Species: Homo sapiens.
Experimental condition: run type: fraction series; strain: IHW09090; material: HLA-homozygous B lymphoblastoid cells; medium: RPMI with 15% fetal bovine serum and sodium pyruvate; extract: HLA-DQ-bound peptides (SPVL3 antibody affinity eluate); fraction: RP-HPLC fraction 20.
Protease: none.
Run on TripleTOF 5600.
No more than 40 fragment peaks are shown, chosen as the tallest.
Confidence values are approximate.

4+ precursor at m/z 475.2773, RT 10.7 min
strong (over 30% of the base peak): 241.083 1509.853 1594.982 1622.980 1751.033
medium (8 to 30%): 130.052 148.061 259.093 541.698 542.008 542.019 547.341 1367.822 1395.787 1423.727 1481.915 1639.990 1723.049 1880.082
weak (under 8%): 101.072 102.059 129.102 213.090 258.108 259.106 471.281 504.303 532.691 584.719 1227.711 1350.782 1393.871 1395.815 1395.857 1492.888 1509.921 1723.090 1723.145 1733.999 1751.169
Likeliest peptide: SERLKIRGSLARAALQE
Assignment confidence: high, 90%
Precursor mass error: -3.0 ppm
Bonds covered: 4 of 16
Source protein: Small ribosomal subunit protein eS25 (RPS25, P62851)
Protein positions: 74-90
Species: Homo sapiens
Observed mass: 1897.080 Da
Stretches of unproven order: S1-R12
Fragment annotation: imm(Q) 101.07 | y1-H2O 130.05 | y1 148.06 | y2-H2O 258.11 | y2-NH3 259.09 | b12-NH3 1350.78 | b12 1367.82 | y13-NH3 1395.82 | b14-NH3 1492.89 | b14 1509.92 | a15 1594.98 | b15 1622.98 | a16 1723.05 | b16-NH3 1734.00 | b16 1751.03